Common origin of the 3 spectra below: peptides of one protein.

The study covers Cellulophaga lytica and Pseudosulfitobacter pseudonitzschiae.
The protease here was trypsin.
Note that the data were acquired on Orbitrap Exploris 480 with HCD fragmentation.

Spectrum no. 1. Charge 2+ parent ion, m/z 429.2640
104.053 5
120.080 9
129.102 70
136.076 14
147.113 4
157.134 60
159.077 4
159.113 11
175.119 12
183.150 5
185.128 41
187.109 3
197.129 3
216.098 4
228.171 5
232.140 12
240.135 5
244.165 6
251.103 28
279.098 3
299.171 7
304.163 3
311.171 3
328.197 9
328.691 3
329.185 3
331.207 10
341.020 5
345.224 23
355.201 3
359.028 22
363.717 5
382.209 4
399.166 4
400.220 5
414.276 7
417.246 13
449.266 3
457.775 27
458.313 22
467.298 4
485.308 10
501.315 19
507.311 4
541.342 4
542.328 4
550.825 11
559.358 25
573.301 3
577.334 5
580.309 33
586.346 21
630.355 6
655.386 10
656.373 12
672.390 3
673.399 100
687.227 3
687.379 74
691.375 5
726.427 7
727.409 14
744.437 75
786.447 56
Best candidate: IANTILGR (0.99)
Fragment matches: 175.119 is y1; 232.140 is y2; 345.224 is y3; 458.313 is y4; 559.358 is y5; 673.399 is y6; 744.437 is y7; 185.128 is b2; 299.171 is b3; 400.220 is b4; 328.197 is y3-NH3; 541.342 is y5-H2O; 542.328 is y5-NH3; 655.386 is y6-H2O; 656.373 is y6-NH3; 328.691 is y6-NH3++; 726.427 is y7-H2O; 727.409 is y7-NH3; 363.717 is y7-H2O++; 382.209 is b4-H2O; 157.134 is a2; 216.098 is int NT
Apparently also in the isolation window: IASVKVGEGIVGR (3+), giving 331.207 is y3; 501.315 is y5; 630.355 is y6; 687.379 is y7; 786.447 is y8

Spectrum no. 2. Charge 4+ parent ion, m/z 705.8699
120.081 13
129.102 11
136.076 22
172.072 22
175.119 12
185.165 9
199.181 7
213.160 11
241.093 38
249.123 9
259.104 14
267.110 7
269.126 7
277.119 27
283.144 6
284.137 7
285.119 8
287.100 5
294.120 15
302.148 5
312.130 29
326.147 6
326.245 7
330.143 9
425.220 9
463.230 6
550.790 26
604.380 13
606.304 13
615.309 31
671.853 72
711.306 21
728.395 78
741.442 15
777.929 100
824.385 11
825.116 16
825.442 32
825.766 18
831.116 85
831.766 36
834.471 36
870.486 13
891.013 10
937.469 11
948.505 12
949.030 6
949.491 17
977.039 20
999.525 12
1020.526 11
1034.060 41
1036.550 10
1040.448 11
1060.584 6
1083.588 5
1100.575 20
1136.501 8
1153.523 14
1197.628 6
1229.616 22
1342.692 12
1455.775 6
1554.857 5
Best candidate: GNSAPGNGVNGDLIVLIETEEHSTLKR (0.99)
Fragment matches: 175.119 is y1; 604.380 is y5; 741.442 is y6; 870.486 is y7; 999.525 is y8; 1100.575 is y9; 550.790 is y9++; 1229.616 is y10; 615.309 is y10++; 1342.692 is y11; 671.853 is y11++; 1455.775 is y12; 728.395 is y12++; 1554.857 is y13; 777.929 is y13++; 834.471 is y14++; 891.013 is y15++; 977.039 is y17++; 1034.060 is y18++; 1083.588 is y19++; 1197.628 is y22++; 831.116 is y23+++; 172.072 is b2; 259.104 is b3; 330.143 is b4; 1040.448 is b12; 1153.523 is b13; 606.304 is y10-H2O++; 241.093 is b3-H2O; 312.130 is b4-H2O; 1136.501 is b13-NH3; 302.148 is a4; 185.165 is int IV-CO; 213.160 is int IV; 267.110 is int EH; 269.126 is int PGN; 287.100 is int NGD; 326.147 is int HST; 326.245 is int LIV

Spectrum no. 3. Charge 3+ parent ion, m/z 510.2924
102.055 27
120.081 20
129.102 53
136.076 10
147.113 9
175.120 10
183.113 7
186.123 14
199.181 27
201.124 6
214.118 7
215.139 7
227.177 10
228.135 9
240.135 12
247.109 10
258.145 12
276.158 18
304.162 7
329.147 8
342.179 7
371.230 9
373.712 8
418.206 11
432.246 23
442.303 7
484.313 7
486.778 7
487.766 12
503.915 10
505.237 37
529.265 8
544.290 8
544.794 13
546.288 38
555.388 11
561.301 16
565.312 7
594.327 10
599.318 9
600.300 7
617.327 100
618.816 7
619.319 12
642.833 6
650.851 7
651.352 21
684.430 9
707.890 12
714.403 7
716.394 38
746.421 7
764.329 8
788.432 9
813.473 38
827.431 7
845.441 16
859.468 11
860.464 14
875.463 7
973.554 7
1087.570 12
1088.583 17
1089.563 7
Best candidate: VKLTLEEVANGVEK (0.99)
Fragment matches: 147.113 is y1; 276.158 is y2; 432.246 is y4; 546.288 is y5; 617.327 is y6; 716.394 is y7; 845.441 is y8; 1087.570 is y10; 544.290 is y10++; 651.352 is y12++; 442.303 is b4; 555.388 is b5; 684.430 is b6; 813.473 is b7; 129.102 is y1-H2O; 258.145 is y2-H2O; 529.265 is y5-NH3; 599.318 is y6-H2O; 600.300 is y6-NH3; 827.431 is y8-H2O; 642.833 is y12-NH3++; 215.139 is int LT; 342.179 is int VANG; 102.055 is imm. E

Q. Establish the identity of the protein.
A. Chaperone protein DnaJ (dnaJ, F0RHQ9, Cellulophaga lytica).

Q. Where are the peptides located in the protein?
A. VKLTLEEVANGVEK (129-142), IANTILGR (172-179), GNSAPGNGVNGDLIVLIETEEHSTLKR (235-261).

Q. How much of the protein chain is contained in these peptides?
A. 49 of the 373 residues, or 13%.